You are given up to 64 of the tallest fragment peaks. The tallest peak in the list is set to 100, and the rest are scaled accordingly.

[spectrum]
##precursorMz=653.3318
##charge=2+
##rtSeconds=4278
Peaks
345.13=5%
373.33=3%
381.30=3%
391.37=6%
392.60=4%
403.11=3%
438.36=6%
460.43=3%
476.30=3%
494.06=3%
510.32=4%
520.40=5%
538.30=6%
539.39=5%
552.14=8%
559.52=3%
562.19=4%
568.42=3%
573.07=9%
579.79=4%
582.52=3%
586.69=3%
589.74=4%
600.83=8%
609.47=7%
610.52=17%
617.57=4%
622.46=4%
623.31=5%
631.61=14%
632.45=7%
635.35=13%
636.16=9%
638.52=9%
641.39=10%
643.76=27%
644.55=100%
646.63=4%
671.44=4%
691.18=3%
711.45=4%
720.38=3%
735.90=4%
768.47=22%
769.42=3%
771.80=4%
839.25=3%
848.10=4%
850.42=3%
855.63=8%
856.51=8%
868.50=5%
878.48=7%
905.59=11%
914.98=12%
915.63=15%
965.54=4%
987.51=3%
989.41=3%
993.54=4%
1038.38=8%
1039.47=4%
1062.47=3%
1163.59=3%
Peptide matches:
1. AATFFGC(+57.02)IGIDK(+6.02) | 0.99
Modified residues: carbamidomethylation on C7 and a heavy SILAC label on K12
Monoisotopic mass: 1304.6530 Da
Precursor error: -3.1 ppm
Backbone bonds with an ion: 7 of 11
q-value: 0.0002
Identified fragments: 373.33 is b4-H2O, 381.30 is y3, 391.37 is b4, 438.36 is y4, 510.32 is a5, 520.40 is b5-H2O, 538.30 is b5, 644.55 is precursor-H2O++, 711.45 is y6, 768.47 is y7, 769.42 is y7 M+1, 850.42 is b8-H2O, 868.50 is b8, 915.63 is y8, 1062.47 is y9, 1163.59 is y10

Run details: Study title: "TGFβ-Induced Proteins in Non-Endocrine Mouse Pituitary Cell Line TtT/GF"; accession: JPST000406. Organism of origin: Mus musculus. Conditions of this sample: strain: TtT/GF; material: cultured cells; silac mix: vehicle (light) and TGFβ (heavy); fraction: fraction 12. The proteins had been digested by trypsin. Instrument used: LTQ Orbitrap. Fragment masses are of low resolution, good to about 0.5 m/z.